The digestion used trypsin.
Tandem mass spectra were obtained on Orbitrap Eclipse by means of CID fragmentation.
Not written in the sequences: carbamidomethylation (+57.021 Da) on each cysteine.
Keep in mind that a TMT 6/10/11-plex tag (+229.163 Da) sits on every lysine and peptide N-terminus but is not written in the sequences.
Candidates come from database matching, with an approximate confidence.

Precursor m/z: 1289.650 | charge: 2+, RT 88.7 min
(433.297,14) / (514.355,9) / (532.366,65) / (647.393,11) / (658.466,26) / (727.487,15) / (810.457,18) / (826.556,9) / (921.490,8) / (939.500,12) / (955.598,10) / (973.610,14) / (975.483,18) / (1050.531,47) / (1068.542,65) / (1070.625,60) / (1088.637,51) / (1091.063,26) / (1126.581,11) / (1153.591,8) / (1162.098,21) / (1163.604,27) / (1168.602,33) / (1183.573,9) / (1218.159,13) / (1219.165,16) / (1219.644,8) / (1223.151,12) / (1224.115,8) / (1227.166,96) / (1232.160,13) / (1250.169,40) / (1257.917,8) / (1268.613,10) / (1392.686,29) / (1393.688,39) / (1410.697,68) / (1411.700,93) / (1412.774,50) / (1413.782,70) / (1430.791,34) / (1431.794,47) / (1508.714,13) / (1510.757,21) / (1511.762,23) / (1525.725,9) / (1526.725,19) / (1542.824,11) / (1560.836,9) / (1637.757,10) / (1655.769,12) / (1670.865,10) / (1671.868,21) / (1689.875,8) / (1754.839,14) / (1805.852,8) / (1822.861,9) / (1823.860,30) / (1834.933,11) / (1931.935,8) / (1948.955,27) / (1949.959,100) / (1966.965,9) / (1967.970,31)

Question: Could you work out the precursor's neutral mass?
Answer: 2577.285 Da = 2 × (m/z − 1.00728).

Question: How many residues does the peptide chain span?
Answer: The peptide is 16 residues long.

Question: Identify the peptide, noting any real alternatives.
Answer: AKS[Phospho]VEDNLDEEYDVGK [99%]

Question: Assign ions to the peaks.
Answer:
- 433.297: y2
- 514.355: y3-H2O
- 532.366: y3
- 647.393: y4
- 658.466: b2
- 727.487: b3-H3PO4
- 810.457: y5
- 826.556: b4-H3PO4
- 921.490: y6-H2O
- 939.500: y6
- 955.598: b5-H3PO4
- 1050.531: y7-H2O
- 1068.542: y7
- 1070.625: b6-H3PO4
- 1168.602: b6
- 1183.573: y8
- 1392.686: y10-H2O
- 1393.688: y10-H2O iso1
- 1410.697: y10
- 1411.700: y10 iso1
- 1412.774: b9-H3PO4
- 1413.782: b9-H3PO4 iso1
- 1510.757: b9
- 1511.762: b9 iso1
- 1525.725: y11
- 1670.865: b11-H3PO4
- 1822.861: y14-H3PO4
- 1948.955: b13-H3PO4

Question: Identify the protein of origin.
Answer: peptidylprolyl isomerase (PF3D7_0812500, Q8IAW1), residues 48 to 63.

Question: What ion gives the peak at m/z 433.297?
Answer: Assignment for m/z 433.297: y2, i.e. the last 2 residues (GK), charge 1+.

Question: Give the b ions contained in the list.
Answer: b2, b6 and b9.

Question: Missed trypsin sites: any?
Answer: 1, C-terminal to K2.